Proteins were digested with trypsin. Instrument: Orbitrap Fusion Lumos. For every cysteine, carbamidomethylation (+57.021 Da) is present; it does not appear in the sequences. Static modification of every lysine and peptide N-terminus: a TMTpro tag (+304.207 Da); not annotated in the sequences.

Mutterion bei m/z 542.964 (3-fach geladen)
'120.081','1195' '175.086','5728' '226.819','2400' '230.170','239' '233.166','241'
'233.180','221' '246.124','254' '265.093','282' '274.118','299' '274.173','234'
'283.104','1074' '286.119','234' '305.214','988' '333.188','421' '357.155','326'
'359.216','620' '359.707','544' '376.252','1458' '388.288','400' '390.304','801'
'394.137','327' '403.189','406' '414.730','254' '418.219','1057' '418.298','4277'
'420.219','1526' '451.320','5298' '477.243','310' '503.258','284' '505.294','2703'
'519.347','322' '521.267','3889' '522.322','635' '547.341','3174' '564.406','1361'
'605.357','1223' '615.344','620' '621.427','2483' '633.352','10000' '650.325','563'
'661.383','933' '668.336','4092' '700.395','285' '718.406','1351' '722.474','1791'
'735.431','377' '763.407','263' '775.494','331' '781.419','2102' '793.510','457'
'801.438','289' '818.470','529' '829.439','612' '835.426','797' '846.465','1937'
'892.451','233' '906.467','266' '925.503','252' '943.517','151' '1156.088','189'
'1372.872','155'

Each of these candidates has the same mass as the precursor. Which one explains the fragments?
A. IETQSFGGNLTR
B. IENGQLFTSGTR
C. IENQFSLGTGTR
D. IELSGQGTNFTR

B (IENGQLFTSGTR).

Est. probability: 0.99
Peak identities: 120.081 -> imm F, 305.214 -> cleaved tag, 333.188 -> y3, 390.304 -> a1, 403.189 -> y4-NH3, 418.298 -> b1, 420.219 -> y4, 503.258 -> y5-H2O, 519.347 -> a2, 521.267 -> y5, 547.341 -> b2, 650.325 -> y6-H2O, 661.383 -> b3, 668.336 -> y6, 700.395 -> b4-H2O, 718.406 -> b4, 763.407 -> y7-H2O, 781.419 -> y7, 818.470 -> a5, 829.439 -> b5-NH3, 846.465 -> b5, 892.451 -> y8-NH3